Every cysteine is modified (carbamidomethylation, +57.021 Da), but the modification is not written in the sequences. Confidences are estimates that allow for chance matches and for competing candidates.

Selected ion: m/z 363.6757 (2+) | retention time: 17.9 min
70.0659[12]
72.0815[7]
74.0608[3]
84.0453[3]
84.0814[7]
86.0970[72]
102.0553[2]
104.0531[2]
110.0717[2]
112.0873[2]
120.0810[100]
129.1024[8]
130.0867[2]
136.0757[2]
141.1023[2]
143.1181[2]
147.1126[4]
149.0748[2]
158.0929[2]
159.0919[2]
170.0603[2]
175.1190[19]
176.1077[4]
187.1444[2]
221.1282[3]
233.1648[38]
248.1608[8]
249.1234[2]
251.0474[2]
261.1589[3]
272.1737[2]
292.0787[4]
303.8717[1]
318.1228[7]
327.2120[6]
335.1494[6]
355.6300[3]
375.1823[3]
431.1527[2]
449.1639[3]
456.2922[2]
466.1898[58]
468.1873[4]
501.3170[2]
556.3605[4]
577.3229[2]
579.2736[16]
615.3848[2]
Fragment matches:
mz,ion
147.11,y1 +K
261.16,y2 +N
466.19,b5
129.10,y1-H2O
130.09,y1-NH3
74.06,a1
84.08,imm(K-NH3)
136.08,imm(Y)
Top hit: TYSGGNK
Estimated confidence: moderate
Precursor neutral mass: 725.337 Da

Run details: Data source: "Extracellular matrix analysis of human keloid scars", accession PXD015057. Organism of origin: Homo sapiens. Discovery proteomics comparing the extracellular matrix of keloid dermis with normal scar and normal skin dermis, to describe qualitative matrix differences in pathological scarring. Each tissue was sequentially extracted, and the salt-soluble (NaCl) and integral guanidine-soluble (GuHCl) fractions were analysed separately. Conditions of this sample: material: dermis (de-epithelialized skin); extract: 0.5 M sodium chloride (loosely bound ECM fraction). Digest: trypsin. Tandem mass spectra were obtained on Q Exactive.